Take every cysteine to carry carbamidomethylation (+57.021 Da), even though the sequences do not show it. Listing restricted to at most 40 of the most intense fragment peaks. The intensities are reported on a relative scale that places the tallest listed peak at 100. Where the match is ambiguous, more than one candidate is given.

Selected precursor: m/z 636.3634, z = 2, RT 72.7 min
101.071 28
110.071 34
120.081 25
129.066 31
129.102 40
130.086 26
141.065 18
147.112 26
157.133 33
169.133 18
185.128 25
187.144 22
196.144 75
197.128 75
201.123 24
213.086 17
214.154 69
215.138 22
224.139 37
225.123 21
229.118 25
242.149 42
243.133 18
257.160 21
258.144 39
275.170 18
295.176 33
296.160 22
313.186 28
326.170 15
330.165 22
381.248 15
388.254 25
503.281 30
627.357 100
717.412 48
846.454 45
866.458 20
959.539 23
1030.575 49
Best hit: QLALETIDLQK - 0.99
Error: -0.8 ppm
Precursor neutral mass: 1270.712 Da
Stretches of unproven order: Q1-L2, T6-I7
Ions assigned:
- parent-H2O^2, 627.357
- internal TI-H2O, 197.128
- a2, 214.154
- y9, 1030.575
- y6, 717.412
- y7, 846.454
- b2, 242.149
- y1-H2O, 129.102
- y2-NH3, 258.144
- b2-H2O, 224.139
- internal LA-CO, 157.133
- b3-H2O, 295.176
- y4, 503.281
- b3, 313.186
- a1, 101.071
- y1-NH3, 130.086
- y1, 147.112
- internal ID, 229.118
- y3, 388.254
- internal LA, 185.128
- internal ID-CO, 201.123
- y8, 959.539
- b3-NH3, 296.160
- internal TI, 215.138
- internal TID, 330.165
- internal TI-CO, 187.144
- y2-H2O, 257.160
- b2-NH3, 225.123
- b8-H2O, 866.458
- internal LE, 243.133
- y2, 275.170

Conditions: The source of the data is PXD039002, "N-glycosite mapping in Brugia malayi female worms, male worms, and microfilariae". Sample: Brugia malayi. Sample conditions: material: microfilariae; time: microfilariae; treatment: PNGase F deglycosylation in 18O water; extract: total tryptic peptides (no enrichment). Enzyme: trypsin. Setup: Q Exactive, HCD.